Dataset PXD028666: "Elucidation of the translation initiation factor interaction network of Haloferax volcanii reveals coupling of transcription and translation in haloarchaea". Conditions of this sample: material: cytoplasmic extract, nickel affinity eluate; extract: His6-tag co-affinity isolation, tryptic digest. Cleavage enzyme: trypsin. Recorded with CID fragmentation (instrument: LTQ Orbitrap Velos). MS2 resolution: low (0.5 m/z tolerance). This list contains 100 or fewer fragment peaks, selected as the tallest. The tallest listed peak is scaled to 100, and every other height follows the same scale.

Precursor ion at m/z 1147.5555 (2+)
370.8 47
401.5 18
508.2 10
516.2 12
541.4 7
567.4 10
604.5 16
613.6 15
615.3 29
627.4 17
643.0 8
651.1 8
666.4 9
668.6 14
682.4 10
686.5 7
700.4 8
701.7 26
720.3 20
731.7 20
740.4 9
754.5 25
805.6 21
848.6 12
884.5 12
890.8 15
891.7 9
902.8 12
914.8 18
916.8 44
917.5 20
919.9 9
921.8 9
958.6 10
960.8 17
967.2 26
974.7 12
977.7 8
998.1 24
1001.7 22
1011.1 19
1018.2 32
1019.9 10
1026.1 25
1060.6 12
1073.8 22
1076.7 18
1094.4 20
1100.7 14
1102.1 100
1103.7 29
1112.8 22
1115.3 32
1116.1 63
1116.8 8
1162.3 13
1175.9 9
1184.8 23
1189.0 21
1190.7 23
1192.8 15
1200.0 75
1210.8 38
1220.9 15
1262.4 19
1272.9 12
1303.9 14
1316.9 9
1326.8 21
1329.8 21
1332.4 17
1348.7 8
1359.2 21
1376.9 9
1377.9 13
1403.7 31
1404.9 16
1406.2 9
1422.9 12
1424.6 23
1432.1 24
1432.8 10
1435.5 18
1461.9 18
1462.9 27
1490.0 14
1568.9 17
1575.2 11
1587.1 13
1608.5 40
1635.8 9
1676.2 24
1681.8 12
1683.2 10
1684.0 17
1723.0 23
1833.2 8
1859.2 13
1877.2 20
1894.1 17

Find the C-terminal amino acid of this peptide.
Arginine (R).

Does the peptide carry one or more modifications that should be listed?
No, there is none to report.

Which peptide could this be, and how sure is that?
MESDRTLSALGNEYNPDILR
Probability correct: 0.99

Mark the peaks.
401.5 = y3 | 516.2 = y4 | 613.6 = y5 | 1190.7 = y10 | 731.7 = y13 2+ | 916.8 = y16 2+ | 720.3 = b6 | 1681.8 = b15

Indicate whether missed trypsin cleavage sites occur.
The missed-cleavage count is 1, with no cut after R5.